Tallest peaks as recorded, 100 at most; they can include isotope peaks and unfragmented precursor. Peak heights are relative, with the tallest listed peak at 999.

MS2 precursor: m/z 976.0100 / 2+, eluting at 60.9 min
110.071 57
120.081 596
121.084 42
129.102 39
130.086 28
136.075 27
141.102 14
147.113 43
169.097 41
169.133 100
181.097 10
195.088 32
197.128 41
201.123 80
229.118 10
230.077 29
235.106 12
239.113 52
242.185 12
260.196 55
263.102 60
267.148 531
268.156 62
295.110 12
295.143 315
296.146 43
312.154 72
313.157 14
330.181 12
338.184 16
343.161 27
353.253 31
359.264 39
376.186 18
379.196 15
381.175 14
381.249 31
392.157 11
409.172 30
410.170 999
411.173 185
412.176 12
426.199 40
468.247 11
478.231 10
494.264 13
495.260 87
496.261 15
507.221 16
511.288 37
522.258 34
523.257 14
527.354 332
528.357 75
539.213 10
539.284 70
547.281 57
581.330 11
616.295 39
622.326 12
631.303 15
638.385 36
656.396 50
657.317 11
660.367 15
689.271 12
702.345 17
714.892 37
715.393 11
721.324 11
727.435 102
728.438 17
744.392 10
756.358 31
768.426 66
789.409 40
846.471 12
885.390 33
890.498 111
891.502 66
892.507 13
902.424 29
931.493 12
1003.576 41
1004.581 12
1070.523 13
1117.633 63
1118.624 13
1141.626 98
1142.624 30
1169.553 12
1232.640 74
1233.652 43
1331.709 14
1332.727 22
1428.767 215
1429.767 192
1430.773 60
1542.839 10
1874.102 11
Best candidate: FFDIPVDNLYAEPAVLK
Match confidence: 99%
Molecular formula: C94H139N19O26
Explained intensity: 81%
Protein: Ribose-phosphate pyrophosphokinase 1 (PRPS1, P60891)
Neutral mass: 1950.005 Da
Matched peaks: 120.081 -> imm(F) | 121.084 -> imm(F) iso1 | 129.102 -> y1-H2O | 130.086 -> y1-NH3 | 136.075 -> imm(Y) | 141.102 -> internal-PA-CO | 147.113 -> y1 | 169.097 -> internal-PA | 169.133 -> internal-PV-CO | 197.128 -> internal-PV | 201.123 -> internal-DI-CO | 229.118 -> internal-DI | 230.077 -> internal-DN | 235.106 -> internal-YA | 242.185 -> y2-H2O | 260.196 -> y2 | 263.102 -> internal-FD | 267.148 -> a2 | 295.143 -> b2 | 296.146 -> b2 iso1 | 312.154 -> internal-PVD | 313.157 -> internal-PVD iso1 | 343.161 -> internal-DNL | 359.264 -> y3 | 376.186 -> internal-FDI | 381.249 -> internal-PAVL | 392.157 -> b3-H2O | 410.170 -> b3 | 411.173 -> b3 iso1 | 412.176 -> b3 iso2 | 426.199 -> internal-PVDN | 527.354 -> y5 | 528.357 -> y5 iso1 | 539.284 -> internal-PVDNL | 638.385 -> y6-H2O | 656.396 -> y6 | 702.345 -> internal-PVDNLY | 714.892 -> y13++ | 715.393 -> y13++ iso1 | 727.435 -> y7 | 728.438 -> y7 iso1 | 890.498 -> y8 | 891.502 -> y8 iso1 | 892.507 -> y8 iso2 | 1003.576 -> y9 | 1004.581 -> y9 iso1 | 1117.633 -> y10 | 1232.640 -> y11 | 1233.652 -> y11 iso1 | 1331.709 -> y12 | 1428.767 -> y13 | 1429.767 -> y13 iso1 | 1430.773 -> y13 iso2

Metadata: The sample is from Homo sapiens. Fragmentation was done with HCD.